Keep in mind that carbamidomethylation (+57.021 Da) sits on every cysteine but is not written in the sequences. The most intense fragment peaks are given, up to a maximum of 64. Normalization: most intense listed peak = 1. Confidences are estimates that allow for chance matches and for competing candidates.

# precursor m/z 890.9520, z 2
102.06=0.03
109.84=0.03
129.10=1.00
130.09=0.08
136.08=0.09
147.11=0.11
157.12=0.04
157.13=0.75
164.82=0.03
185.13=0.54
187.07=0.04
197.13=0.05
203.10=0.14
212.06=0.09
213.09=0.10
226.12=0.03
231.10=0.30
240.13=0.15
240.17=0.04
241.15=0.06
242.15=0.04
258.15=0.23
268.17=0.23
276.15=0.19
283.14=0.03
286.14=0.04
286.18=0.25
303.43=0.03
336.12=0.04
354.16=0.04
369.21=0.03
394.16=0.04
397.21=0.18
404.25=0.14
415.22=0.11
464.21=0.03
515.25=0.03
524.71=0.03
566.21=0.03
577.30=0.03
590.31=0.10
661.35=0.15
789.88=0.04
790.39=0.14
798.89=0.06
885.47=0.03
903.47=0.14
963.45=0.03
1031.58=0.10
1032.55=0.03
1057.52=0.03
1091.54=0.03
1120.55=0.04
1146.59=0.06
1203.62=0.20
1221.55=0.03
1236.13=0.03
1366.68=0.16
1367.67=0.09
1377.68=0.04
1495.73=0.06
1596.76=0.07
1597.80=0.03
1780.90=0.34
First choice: ALTEYGDKLEAGEKEK 99%
Modifications: none; Backbone bonds with an ion: 13 of 15; Protein match: Chaperone protein DnaK (dnaK, Q0K757); Residues: 550-565; Species: Cupriavidus necator; Residues the ladder does not order: A1-L2, G12-E13
Labelled peaks: y(1) at 147.11, y(2) at 276.15, y(3) at 404.25, y(5) at 590.31, y(6) at 661.35, y(7) at 790.39, y(8) at 903.47, y(9) at 1031.58, y(10) at 1146.59, y(11) at 1203.62, y(12) at 1366.68, y(13) at 1495.73, y(14) at 1596.76, y(14)^2+ at 798.89, b(2) at 185.13, b(3) at 286.18, b(4) at 415.22, b(10) at 1120.55, y(1)-H2O at 129.10, y(1)-NH3 at 130.09, y(2)-H2O at 258.15, y(8)-H2O at 885.47, y(14)-H2O^2+ at 789.88, b(3)-H2O at 268.17, b(4)-H2O at 397.21, a(2) at 157.13, p at 1780.90, internal-GE at 187.07, internal-TE-CO at 203.10, internal-TE-H2O at 213.09, internal-TE at 231.10, internal-YGD at 336.12, internal-TEY at 394.16, internal-YGDK at 464.21, imm E at 102.06, imm Y at 136.08

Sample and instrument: The specimen is from Cupriavidus necator H16. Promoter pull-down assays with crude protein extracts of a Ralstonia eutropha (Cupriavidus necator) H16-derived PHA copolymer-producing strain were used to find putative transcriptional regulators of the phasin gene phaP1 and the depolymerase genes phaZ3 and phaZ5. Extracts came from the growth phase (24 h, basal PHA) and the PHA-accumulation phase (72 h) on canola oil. Conditions of this sample: strain: Re2058/pCB113 (derived from H16); material: promoter pull-down eluate from crude protein extract; medium: mineral salts medium with canola oil and urea; treatment: promoter DNA pull-down. The peptides come from proteins digested with trypsin. Spectra from Q Exactive HF. Note that fragments of known charge are reported as if singly charged.